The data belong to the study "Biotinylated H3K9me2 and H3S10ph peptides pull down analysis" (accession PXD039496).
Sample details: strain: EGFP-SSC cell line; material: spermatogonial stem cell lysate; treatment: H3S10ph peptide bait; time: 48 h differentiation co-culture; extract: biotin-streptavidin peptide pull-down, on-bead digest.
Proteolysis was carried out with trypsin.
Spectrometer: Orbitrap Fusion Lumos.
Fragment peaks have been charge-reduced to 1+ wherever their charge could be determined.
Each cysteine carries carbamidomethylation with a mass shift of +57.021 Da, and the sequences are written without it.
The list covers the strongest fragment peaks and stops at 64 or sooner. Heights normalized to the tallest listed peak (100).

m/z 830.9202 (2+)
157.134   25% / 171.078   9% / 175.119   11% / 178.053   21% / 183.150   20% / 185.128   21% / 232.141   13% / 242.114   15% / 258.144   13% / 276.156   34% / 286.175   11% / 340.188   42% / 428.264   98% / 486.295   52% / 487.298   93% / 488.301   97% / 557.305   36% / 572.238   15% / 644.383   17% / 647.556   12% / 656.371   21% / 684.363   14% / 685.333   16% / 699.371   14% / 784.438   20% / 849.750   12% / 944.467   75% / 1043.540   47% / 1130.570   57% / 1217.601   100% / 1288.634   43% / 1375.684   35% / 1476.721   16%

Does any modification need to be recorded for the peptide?
No, there is none to report.

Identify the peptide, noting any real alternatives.
ALTSASSVCQVEPVGR
ID confidence: 99%
Close rivals: n/a

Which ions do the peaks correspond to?
175.119 y1 +R, 232.141 y2 +G, 428.264 y4 +PV, 557.305 y5 +E, 656.371 y6 +V, 784.438 y7 +Q, 944.467 y8 +C, 1043.540 y9 +V, 1130.570 y10 +S, 1217.601 y11 +S, 1288.634 y12 +A, 1375.684 y13 +S, 1476.721 y14 +T, 185.128 b2 +AL, 286.175 b3 +T, 699.371 b8-18, 157.134 a2

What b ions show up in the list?
b2 and b3.

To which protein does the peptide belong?
DnaJ homolog subfamily C member 2 (Dnajc2, P54103), residues 18 to 33.

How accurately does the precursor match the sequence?
We calculate m/z 830.9198, so the error is +0.5 ppm.